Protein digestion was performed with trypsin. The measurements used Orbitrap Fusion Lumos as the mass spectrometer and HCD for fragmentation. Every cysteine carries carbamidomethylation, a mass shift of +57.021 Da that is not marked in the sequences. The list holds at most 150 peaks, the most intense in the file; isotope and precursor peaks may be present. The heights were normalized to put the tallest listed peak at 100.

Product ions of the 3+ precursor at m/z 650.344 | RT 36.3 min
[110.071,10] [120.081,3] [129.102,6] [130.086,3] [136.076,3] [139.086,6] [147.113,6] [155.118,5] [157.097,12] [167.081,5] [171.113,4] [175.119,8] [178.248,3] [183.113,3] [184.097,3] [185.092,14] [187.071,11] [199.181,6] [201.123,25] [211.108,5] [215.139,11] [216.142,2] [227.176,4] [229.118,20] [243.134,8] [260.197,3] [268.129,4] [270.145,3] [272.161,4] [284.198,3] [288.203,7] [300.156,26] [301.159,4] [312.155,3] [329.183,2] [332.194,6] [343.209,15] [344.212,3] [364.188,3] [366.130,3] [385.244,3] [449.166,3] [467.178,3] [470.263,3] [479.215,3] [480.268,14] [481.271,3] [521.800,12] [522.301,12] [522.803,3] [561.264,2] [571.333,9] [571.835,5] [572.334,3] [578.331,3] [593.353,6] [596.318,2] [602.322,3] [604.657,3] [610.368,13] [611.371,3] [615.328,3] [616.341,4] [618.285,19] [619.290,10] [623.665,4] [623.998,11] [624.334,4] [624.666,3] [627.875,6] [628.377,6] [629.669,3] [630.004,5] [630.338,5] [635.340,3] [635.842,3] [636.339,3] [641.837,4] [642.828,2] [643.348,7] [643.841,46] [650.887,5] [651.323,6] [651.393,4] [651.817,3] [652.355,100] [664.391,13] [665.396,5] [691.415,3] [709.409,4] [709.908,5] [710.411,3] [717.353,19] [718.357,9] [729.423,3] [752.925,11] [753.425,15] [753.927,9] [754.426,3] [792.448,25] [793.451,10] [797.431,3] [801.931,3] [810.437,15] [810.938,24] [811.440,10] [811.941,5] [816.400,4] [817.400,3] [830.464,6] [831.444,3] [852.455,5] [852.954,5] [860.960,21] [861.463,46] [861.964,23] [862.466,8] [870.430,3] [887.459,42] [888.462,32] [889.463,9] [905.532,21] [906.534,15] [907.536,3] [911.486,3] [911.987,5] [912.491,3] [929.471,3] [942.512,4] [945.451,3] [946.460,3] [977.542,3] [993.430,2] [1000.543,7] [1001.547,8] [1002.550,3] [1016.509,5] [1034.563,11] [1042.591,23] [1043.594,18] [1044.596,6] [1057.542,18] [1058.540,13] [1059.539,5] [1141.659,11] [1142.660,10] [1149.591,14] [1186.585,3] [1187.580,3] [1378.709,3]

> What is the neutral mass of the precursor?
Applying (m/z − 1.00728) × 3 yields 1948.010 Da.

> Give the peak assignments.
110.071 Imm-H
136.076 Imm-Y
175.119 y1
201.123 a2
211.108 b2-H2O
229.118 b2
312.155 b3-H2O
343.209 y3
344.212 y3 M+1
364.188 internal SYI
366.130 internal DSY
467.178 internal TDSY
479.215 internal DSYI
480.268 y4
481.271 y4 M+1
521.800 y9^2
522.301 y9^2 M+1
522.803 y9^2 M+2
571.333 y10^2
571.835 y10^2 M+1
572.334 y10^2 M+2
593.353 y5
627.875 y11^2
628.377 y11^2 M+1
664.391 y6
665.396 y6 M+1
709.409 y12^2
709.908 y12^2 M+1
710.411 y12^2 M+2
752.925 y13^2
753.425 y13^2 M+1
753.927 y13^2 M+2
754.426 y13^2 M+3
792.448 y7
793.451 y7 M+1
801.931 y14-NH3^2
810.437 y14^2
810.938 y14^2 M+1
811.440 y14^2 M+2
811.941 y14^2 M+3
860.960 y15^2
905.532 y8
906.534 y8 M+1
907.536 y8 M+2
911.486 y16^2
911.987 y16^2 M+1
912.491 y16^2 M+2
1042.591 y9
1043.594 y9 M+1
1044.596 y9 M+2
1141.659 y10
1142.660 y10 M+1

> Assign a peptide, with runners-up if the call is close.
(+26)-TTTDSYIVHLQAIHPAR
Match confidence: strong, 85%
Close rivals: another sequence or form (very weak, 15%)